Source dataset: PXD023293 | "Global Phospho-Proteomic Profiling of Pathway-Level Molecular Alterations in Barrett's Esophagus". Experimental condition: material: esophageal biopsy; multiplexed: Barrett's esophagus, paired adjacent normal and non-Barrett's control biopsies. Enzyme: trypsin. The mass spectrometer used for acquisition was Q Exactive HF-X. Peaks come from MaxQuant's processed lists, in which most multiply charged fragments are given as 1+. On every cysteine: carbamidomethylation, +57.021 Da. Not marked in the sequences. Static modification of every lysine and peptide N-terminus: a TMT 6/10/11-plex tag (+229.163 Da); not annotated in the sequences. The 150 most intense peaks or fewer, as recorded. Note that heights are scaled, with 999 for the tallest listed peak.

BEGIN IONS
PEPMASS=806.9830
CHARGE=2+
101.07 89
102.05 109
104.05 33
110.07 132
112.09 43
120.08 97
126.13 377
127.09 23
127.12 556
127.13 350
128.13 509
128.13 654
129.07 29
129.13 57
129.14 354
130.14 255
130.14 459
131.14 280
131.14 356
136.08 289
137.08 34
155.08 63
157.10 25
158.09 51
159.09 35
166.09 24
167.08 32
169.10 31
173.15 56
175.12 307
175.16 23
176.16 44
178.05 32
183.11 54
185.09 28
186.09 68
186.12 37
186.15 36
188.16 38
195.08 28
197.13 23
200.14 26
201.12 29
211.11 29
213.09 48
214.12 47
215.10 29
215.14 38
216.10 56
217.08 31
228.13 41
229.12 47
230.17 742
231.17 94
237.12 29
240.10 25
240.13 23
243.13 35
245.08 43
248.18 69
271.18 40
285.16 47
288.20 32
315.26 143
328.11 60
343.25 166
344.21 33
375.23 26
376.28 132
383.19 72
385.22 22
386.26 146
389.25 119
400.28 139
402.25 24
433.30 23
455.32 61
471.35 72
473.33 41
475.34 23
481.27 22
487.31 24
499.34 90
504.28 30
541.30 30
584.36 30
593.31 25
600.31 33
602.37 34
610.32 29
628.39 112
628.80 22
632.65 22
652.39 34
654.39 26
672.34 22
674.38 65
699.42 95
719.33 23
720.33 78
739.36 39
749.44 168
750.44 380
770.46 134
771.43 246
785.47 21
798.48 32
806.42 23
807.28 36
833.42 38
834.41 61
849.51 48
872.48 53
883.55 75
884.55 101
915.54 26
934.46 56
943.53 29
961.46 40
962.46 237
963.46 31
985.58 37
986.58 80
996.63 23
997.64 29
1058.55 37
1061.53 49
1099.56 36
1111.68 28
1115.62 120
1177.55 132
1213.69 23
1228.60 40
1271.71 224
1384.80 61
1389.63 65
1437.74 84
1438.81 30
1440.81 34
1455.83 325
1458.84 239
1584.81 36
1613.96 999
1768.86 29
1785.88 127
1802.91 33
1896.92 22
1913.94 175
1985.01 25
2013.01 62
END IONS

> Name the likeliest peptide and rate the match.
{"LGVEAALINTNLR": 0.98}

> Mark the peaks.
102.05 -> Imm-E, 112.09 -> Imm-R-NH3, 126.13 -> tag reporter, 127.12 -> tag reporter, 127.13 -> tag reporter, 128.13 -> tag reporter, 128.13 -> tag reporter, 129.13 -> tag reporter, 129.14 -> tag reporter, 130.14 -> tag reporter, 130.14 -> tag reporter, 131.14 -> tag reporter, 131.14 -> tag reporter, 158.09 -> y1-NH3, 175.12 -> y1, 230.17 -> cleaved tag, 231.17 -> cleaved tag isotope, 271.18 -> y2-NH3, 288.20 -> y2, 315.26 -> a1, 343.25 -> b1, 385.22 -> y3-NH3, 400.28 -> b2, 402.25 -> y3, 471.35 -> a3, 499.34 -> b3, 600.31 -> y5-NH3, 628.39 -> b4, 699.42 -> b5, 770.46 -> b6, 883.55 -> b7, 985.58 -> y9, 996.63 -> b8, 997.64 -> b8 isotope, 1213.69 -> y11

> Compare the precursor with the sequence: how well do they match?
Against the calculated m/z of 806.9828, the error is +0.2 ppm.

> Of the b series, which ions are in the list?
b1, b2, b3, b4, b5, b6, b7 and b8.

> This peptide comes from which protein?
Long-chain fatty acid transport protein 4 (SLC27A4, Q6P1M0), residues 149 to 161.